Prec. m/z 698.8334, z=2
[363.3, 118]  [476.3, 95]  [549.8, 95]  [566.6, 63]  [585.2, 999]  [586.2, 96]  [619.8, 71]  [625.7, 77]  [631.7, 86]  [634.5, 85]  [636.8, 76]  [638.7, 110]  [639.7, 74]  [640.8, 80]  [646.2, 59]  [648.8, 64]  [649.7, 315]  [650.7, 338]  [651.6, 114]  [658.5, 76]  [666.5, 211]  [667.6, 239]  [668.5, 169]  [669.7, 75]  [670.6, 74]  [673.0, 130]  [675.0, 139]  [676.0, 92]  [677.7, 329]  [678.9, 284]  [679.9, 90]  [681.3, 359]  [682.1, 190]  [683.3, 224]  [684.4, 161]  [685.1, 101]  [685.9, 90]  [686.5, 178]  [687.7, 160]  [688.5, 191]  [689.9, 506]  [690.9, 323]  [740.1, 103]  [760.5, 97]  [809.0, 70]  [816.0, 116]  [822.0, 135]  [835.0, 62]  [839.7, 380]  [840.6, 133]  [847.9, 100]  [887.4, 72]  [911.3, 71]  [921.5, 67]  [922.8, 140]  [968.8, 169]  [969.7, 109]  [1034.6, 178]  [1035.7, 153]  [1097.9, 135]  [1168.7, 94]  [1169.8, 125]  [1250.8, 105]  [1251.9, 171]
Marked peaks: y3 (363.3), y10^2 (585.2), y11^2 (649.7), precursor-18^2 (689.9), y7 (839.7), y7 isotope (840.6), b8 (921.5), y8 (968.8), y8 isotope (969.7), b9 (1034.6), y9 (1097.9), y10 (1168.7), b11 (1250.8)
Candidate sequences:
* VEAEEHPEISEK (0.99)
Formula: C59H93N15O24
Calculated mass: 1395.6518 Da
Share of listed intensity explained: 32%
Cleavages seen: 8 of 11
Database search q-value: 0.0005

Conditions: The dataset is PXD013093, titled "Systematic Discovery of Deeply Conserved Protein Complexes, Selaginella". Species: Selaginella moellendorffii. The sample: run type: fraction series; material: green tissue; extract: native protein extract, size exclusion chromatography; fraction: SEC fraction 23. enzyme=trypsin. Spectra from Orbitrap Fusion Lumos. Expect fragment mass errors of up to 0.5 m/z.